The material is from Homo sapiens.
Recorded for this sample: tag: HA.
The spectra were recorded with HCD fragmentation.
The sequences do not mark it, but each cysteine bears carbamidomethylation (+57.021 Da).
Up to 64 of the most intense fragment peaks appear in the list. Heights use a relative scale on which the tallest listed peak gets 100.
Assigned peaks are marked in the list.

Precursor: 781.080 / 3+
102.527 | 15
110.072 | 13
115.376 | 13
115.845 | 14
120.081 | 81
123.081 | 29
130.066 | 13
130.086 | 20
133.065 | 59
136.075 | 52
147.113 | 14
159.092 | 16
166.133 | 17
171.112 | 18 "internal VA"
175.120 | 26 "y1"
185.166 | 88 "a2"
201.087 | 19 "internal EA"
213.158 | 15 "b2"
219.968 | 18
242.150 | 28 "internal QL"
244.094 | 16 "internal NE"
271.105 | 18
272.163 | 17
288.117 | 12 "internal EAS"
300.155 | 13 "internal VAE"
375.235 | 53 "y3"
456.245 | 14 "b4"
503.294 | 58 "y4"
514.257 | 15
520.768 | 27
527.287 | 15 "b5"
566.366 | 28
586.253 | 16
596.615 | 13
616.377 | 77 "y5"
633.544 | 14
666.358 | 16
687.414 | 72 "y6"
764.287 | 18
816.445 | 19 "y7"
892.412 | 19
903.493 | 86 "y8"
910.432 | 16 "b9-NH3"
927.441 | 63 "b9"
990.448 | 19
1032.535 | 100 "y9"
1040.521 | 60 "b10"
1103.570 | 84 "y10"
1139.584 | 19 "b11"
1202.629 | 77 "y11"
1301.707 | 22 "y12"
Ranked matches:
  VINEASQGQLVVAESEALQSLR, fairly confident
Intensity explained: 64%
Bond coverage: 15 of 21
Source protein: Mitogen-activated protein kinase kinase kinase 5 (MAP3K5, Q99683)
Taxon: Homo sapiens
Order taken from the database: V1-I2, N3-E4, S6-Q9, S20-L21